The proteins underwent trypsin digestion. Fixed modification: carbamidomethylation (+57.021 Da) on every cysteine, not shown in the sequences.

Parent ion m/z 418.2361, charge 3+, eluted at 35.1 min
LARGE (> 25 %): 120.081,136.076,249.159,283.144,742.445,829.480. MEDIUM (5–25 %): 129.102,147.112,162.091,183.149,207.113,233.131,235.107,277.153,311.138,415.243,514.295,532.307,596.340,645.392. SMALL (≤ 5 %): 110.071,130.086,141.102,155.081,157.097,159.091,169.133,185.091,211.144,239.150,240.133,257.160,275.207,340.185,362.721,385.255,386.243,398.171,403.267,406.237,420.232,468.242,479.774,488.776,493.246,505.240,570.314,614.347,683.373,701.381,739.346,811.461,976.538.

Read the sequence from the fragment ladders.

Precursor m/z 418.2361, charge 3+, neutral mass 1251.686 Da.

y series, read from the C-terminus, beginning at water plus a proton (19.018):
y1 147.112: +128.094 = K
y2 275.207: +128.095 = K
y3 403.267: +128.060 = Q
y4 532.307: +129.040 = E
y5 645.392: +113.085 = L/I
y6 742.445: +97.053 = P
y7 829.480: +87.035 = S
y8 976.538: +147.058 = F
From the last y ion to the intact peptide (MH+): 276.16 = a mass that would fit L/I + Y

What the steps support is <276.16>FSPLEQKK; they leave the rest open. L is written for L/I.

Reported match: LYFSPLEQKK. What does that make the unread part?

LY weighs 276.147, for the gap of 276.16.
Total: 1251.686 Da calculated, 1251.686 Da from the precursor.

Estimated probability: 99%
Assigned peaks: y1 147.11, y2 275.21, y3 403.27, y4 532.31, y5 645.39, y6 742.45, y7 829.48, y7++ 415.24, y8 976.54, y8++ 488.78, y9++ 570.31, b2 277.15, y1-H2O 129.10, y1-NH3 130.09, y3-H2O 385.26, y3-NH3 386.24, y4-H2O 514.30, y6-H2O++ 362.72, y7-H2O 811.46, y7-H2O++ 406.24, y8-H2O++ 479.77, b4-H2O 493.25, a2 249.16, internal SP-CO 157.10, internal PL-CO 183.15, internal SP 185.09, internal FS-CO 207.11, internal PL 211.14, internal FS 235.11, internal QK 257.16, internal YF-CO 283.14, internal YF 311.14, internal PLE 340.19, internal YFS 398.17, internal PLEQ 468.24, internal PLEQK 596.34, F immonium 120.08, Y immonium 136.08